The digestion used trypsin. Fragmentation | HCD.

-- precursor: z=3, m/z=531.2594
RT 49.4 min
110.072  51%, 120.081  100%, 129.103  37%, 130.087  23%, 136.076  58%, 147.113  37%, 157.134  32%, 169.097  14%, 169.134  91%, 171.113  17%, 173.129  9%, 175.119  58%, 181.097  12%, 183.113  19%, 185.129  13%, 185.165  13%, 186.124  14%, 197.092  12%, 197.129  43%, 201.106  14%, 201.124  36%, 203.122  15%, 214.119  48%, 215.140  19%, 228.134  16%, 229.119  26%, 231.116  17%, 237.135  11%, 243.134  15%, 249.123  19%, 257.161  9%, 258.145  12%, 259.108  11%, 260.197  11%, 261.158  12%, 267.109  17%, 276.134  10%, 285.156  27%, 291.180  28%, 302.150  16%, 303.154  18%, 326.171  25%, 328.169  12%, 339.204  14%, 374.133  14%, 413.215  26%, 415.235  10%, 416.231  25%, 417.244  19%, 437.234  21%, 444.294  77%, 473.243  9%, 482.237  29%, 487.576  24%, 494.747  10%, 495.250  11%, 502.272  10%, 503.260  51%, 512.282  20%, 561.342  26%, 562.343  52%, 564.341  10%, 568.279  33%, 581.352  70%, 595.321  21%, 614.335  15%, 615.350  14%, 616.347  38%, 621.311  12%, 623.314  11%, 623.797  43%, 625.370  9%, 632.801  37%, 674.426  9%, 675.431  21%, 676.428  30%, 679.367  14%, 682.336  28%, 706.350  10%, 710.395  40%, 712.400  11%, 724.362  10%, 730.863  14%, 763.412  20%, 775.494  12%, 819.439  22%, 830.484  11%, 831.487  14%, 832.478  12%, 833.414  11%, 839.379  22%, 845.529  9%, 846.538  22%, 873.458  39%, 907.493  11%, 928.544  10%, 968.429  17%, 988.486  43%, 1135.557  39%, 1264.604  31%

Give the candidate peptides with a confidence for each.
MPVEFDYEHGLVR (prob. 99%)

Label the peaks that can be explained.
{"Imm-H": 110.072, "Imm-F": 120.081, "Imm-Y": 136.076, "y1+": 175.119, "a2+": 201.106, "y2-NH3+": 257.161, "y5++": 291.180, "int(PVE)": 326.171, "b3+": 328.169, "y7++": 437.234, "y4+": 444.294, "int(PVEF)": 473.243, "y12+++": 487.576, "y8++": 494.747, "y8++ 13C": 495.250, "y9++": 568.279, "y5+": 581.352, "y10-H2O++": 623.797, "y10++": 632.801, "y11++": 682.336, "y6+": 710.395, "y12++": 730.863, "y7+": 873.458, "y8+": 988.486, "y9+": 1135.557, "y10+": 1264.604}